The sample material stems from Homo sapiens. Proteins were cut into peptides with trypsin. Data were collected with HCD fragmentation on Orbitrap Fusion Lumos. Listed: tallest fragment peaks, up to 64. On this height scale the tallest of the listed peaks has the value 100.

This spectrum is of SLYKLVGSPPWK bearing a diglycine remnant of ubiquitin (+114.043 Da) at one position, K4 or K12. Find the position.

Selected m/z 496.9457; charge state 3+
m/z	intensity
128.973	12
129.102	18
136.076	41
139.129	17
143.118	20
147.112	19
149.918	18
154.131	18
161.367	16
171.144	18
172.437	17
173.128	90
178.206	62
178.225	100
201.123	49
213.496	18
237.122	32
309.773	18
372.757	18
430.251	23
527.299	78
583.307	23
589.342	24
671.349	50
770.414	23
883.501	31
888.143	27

The modification must be on K4, not on K12, to fit y4 at 527.299, y6 at 671.349 and y8 at 883.501. The site is K4: SLYK[GG]LVGSPPWK.

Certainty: high
Ion assignments: 173.128 (a2), 527.299 (y4), 671.349 (y6), 201.123 (b2), 136.076 (immonium Y), 883.501 (y8), 770.414 (y7), 147.112 (y1), 129.102 (y1-H2O)